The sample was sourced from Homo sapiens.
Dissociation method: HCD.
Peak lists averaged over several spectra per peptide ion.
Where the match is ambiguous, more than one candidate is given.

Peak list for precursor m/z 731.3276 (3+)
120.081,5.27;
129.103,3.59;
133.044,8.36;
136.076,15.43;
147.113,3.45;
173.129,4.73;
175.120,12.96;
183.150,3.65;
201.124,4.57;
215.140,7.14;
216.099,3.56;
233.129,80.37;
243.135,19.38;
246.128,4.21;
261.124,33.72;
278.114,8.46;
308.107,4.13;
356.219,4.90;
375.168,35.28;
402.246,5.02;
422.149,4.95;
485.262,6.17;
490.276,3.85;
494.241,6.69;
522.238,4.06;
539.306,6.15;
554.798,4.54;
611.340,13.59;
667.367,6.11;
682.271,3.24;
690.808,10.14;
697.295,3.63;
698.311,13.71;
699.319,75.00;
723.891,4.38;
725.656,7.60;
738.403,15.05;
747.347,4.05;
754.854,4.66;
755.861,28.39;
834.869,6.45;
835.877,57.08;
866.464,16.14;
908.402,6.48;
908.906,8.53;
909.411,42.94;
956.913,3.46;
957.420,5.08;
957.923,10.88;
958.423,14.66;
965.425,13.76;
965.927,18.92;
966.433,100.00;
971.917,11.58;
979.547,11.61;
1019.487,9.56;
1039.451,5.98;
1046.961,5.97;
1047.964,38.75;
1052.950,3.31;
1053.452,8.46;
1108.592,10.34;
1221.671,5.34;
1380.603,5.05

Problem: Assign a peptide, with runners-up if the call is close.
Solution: PYNFC(cam)LPSLSC(cam)RTSC(cam)SSR
ID confidence: 0.99

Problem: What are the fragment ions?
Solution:
- Imm-F, 120.081
- Imm-C(cam), 133.044
- Imm-Y, 136.076
- int. SL-CO, 173.129
- y1, 175.120
- int. SL, 201.124
- a2, 233.129
- b2, 261.124
- int. YN, 278.114
- int. FC(cam), 308.107
- b3, 375.168
- int. NFC(cam), 422.149
- a4, 494.241
- b4, 522.238
- b5, 682.271
- y12-NH3++, 690.808
- y6, 697.295
- y12++, 699.319
- p-NH3+++, 725.656
- y13-NH3++, 747.347
- y13++, 755.861
- y14++, 835.877
- y15++, 909.411
- b16-H2O++, 956.913
- b16-H2O++ isotope, 957.420
- y16-NH3++, 957.923
- y16-NH3++ isotope, 958.423
- b16++, 965.927
- y16++, 966.433
- y17-NH3++, 1039.451
- y17++, 1047.964
- y12-NH3, 1380.603